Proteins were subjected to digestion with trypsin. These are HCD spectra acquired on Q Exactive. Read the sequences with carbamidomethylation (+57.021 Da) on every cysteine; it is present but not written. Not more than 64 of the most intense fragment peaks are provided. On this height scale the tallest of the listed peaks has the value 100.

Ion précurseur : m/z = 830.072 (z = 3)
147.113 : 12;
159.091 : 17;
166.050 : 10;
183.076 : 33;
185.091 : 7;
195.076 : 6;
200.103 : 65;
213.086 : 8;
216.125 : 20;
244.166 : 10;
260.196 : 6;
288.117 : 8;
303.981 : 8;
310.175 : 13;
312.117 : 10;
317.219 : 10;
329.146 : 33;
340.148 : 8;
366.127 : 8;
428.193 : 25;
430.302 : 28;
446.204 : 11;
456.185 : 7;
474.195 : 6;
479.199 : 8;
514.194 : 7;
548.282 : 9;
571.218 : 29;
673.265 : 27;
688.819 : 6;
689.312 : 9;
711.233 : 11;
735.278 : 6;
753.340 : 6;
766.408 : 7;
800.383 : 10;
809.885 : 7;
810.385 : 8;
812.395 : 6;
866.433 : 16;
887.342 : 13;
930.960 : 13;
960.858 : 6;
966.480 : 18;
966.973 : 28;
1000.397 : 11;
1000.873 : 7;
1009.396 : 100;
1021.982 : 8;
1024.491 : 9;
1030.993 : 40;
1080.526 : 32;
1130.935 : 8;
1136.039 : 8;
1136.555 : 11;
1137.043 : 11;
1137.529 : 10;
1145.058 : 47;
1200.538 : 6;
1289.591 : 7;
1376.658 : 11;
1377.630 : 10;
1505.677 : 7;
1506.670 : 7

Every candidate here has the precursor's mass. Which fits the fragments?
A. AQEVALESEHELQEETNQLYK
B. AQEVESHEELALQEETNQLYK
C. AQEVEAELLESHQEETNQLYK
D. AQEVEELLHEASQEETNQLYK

C, i.e. AQEVEAELLESHQEETNQLYK.

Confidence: 90%
Assigned peaks: {"y1": 147.113, "b2-17": 183.076, "b2": 200.103, "y2": 310.175, "b3-17": 312.117, "b3": 329.146, "y11(2+)": 688.819, "y12(2+)": 753.340, "y6": 766.408, "y13(2+)": 809.885, "y13(2+) isotope": 810.385, "y14(2+)": 866.433, "y15(2+)": 930.960, "y16(2+)": 966.480, "y17-18(2+)": 1021.982, "y8": 1024.491, "y17(2+)": 1030.993, "y18(2+)": 1080.526, "y19-18(2+)": 1136.039, "y19-17(2+)": 1136.555, "y19(2+)": 1145.058, "y10": 1289.591, "y11": 1376.658, "y12": 1505.677, "y12 isotope": 1506.670}